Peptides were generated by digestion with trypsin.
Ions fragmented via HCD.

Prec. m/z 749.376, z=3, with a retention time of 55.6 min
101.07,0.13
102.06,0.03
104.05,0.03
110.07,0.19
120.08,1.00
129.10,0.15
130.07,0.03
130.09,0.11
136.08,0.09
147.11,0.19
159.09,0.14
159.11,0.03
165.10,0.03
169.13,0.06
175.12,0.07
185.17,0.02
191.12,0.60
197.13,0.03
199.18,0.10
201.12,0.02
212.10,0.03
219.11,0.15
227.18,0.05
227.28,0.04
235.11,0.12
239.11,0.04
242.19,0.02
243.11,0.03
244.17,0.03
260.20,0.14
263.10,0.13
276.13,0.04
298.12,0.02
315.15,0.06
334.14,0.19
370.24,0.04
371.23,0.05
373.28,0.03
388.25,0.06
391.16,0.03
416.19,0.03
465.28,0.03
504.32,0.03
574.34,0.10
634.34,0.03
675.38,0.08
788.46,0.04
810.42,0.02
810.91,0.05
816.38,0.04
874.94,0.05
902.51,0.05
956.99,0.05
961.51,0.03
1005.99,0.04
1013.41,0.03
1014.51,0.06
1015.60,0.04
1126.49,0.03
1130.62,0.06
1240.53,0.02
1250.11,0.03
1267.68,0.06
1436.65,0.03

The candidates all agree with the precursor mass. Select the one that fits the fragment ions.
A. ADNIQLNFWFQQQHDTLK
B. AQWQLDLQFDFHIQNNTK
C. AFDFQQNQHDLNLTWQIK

Answer: C, AFDFQQNQHDLNLTWQIK. How many b and y ions match? 2 for A, 1 for B and 15 for C.

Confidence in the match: 0.99
Marked peaks: 101.07 [imm(Q)], 110.07 [imm(H)], 120.08 [imm(F)], 129.10 [y1-H2O], 130.09 [y1-NH3], 147.11 [y1], 159.09 [imm(W)], 191.12 [a2], 219.11 [b2], 235.11 [internal FD-CO], 242.19 [y2-H2O], 243.11 [internal QN], 260.20 [y2], 263.10 [internal FD], 276.13 [internal FQ], 315.15 [internal WQ], 334.14 [b3], 370.24 [y3-H2O], 371.23 [y3-NH3], 388.25 [y3], 391.16 [internal DFQ], 416.19 [internal TWQ], 574.34 [y4], 634.34 [y10^2], 675.38 [y5], 788.46 [y6], 810.42 [y13-H2O^2], 810.91 [y13-NH3^2], 874.94 [y14-NH3^2], 902.51 [y7], 956.99 [y15^2], 1005.99 [y16-NH3^2], 1014.51 [y16^2], 1015.60 [y8], 1130.62 [y9], 1267.68 [y10]